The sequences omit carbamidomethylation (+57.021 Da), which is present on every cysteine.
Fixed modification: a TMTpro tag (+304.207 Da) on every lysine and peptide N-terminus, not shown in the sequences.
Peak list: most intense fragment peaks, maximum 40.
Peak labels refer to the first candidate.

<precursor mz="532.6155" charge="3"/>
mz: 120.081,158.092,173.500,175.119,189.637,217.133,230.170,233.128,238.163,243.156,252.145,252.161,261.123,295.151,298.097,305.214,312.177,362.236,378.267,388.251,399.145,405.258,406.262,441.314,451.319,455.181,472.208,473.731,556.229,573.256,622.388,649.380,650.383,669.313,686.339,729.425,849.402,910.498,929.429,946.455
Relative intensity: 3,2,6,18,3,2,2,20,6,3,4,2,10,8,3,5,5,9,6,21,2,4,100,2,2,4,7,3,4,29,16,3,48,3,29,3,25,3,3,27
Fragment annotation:
120.08,imm(F)
158.09,y1-NH3
175.12,y1
233.13,int(PY-CO)
261.12,int(PY)
295.15,y2-NH3
298.10,int(CH)
305.21,intact tag
312.18,y2
378.27,a1
399.15,int(TCH)
406.26,b1
455.18,y3-NH3
472.21,y3
473.73,y7²⁺
556.23,y4-NH3
573.26,y4
622.39,a3
650.38,b3
669.31,y5-NH3
686.34,y5
729.43,b4-H2O
849.40,y6
910.50,b5
929.43,y7-NH3
946.46,y7
Putative peptide: TPFPYITCHR (near certain)
PTMs: only the fixed ones
Theoretical neutral mass: 1594.8251 Da
Mass error: -0.3 ppm
Intensity explained: 85%
Bond coverage: 8 of 9
Protein: Drebrin (Dbn1, Q07266)
Position in protein: 346-355
Measured neutral mass: 1594.825 Da

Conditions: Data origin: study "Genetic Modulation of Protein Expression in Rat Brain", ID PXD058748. This one is from Rattus norvegicus. The sample: material: whole brain. Peptides were generated by digestion with trypsin. For these measurements the instrument was Orbitrap Fusion and fragmentation was done by HCD.